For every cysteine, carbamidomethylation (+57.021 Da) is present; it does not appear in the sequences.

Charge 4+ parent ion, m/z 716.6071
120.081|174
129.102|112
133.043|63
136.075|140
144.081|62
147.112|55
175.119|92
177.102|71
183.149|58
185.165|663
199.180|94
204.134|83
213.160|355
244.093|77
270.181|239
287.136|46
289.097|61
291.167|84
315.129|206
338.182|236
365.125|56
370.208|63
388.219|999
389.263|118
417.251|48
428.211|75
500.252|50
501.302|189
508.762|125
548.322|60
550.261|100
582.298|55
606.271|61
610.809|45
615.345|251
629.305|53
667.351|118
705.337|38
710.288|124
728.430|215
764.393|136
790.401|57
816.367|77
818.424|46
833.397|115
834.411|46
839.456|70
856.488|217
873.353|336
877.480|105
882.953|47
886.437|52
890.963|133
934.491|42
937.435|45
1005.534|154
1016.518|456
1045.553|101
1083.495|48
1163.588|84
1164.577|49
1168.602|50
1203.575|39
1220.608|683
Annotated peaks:
- y1+, 175.119
- y2+, 338.182
- y4+, 550.261
- y5+, 710.288
- y6+, 873.353
- y8+, 1083.495
- b8+, 934.491
- b9+, 1005.534
- b10+, 1168.602
- b16++, 890.963
- a2+, 199.180
- immonium C(cam), 133.043
- immonium Y, 136.075
Best match: IIENLHDVAYKN(+0.98)ALANPLYCPDYR 45% or IIENLHDVAYKNALAN(+0.98)PLYCPDYR 40%
Too few site-determining ions to place the modification firmly.
Protein match: Cytochrome b-c1 complex subunit 2, mitochondrial (Uqcrc2, Q9DB77); Position in protein: 173-196

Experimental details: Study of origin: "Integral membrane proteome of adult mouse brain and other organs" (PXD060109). Sample: Mus musculus. Sample conditions: genotype: wild type; material: skeletal muscle; extract: integral membrane fraction (carbonate-extracted); time: adult. Peptides were generated by digestion with trypsin.